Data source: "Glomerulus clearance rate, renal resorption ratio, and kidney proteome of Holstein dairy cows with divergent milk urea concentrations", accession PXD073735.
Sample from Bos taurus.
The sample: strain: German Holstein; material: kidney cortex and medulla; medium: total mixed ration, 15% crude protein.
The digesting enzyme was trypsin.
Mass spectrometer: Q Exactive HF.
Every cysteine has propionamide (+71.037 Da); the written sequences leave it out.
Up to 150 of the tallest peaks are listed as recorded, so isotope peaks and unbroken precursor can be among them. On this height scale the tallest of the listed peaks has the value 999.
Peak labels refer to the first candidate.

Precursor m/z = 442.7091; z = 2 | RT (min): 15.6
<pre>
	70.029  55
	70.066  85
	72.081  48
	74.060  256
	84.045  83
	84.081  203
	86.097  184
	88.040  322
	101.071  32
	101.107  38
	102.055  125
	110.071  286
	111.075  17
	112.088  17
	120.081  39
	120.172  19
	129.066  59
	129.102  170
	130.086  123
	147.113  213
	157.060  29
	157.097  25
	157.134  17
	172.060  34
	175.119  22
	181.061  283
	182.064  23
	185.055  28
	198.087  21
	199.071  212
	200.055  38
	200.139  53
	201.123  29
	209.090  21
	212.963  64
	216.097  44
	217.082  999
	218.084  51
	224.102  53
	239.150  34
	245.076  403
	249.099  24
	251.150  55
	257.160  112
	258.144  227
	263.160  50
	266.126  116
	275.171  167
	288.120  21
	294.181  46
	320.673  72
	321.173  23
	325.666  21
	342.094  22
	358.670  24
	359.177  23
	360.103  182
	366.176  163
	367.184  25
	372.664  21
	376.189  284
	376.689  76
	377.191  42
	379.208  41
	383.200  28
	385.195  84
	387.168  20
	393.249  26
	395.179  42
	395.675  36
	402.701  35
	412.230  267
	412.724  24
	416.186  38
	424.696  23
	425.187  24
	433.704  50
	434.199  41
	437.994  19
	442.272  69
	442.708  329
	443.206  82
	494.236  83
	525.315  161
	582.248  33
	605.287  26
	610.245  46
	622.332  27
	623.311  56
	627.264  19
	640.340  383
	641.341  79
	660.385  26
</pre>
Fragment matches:
  217.082 a2
  245.076 b2
  640.340 y5
  442.708 precursor^2
  88.040 a1
  110.071 H immonium
  376.189 y6-18^2
  412.230 y3
  258.144 y2-17
  147.113 y1
  84.081 K-17 immonium
  86.097 L/I immonium
  360.103 b3
  129.102 y1-18
  275.171 y2
  366.176 int. DLH
  525.315 y4
  102.055 E immonium
  130.086 y1-17
  266.126 int. HQ
  257.160 y2-18
  385.195 y6^2
  84.045 E-18 immonium
  494.236 int. DLHQ
  443.206 precursor^2 iso1
  641.341 y5 iso1
  376.689 y6-18^2 iso1
  320.673 y5^2
  623.311 y5-17
  251.150 int. LH
  218.084 a2 iso1
  433.704 precursor-18^2
  263.160 y4^2
  610.245 b5
  377.191 y6-18^2 iso2
  434.199 precursor-17^2
  379.208 int. LHQ
  101.107 K immonium
  582.248 a5
  101.071 Q immonium
  622.332 y5-18
  321.173 y5^2 iso1
  342.094 b3-18
  111.075 H immonium iso1
Possible identities: {"DEDLHQK": 0.99}
Modified residues: none; Elemental formula: C36H57N11O15; Precursor error: +0.1 ppm; Explained intensity: 74%; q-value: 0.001; Taxon: Bos taurus; Observed mass: 883.404 Da; Specificity: one end was not made by the enzyme; Order not shown by the fragments: none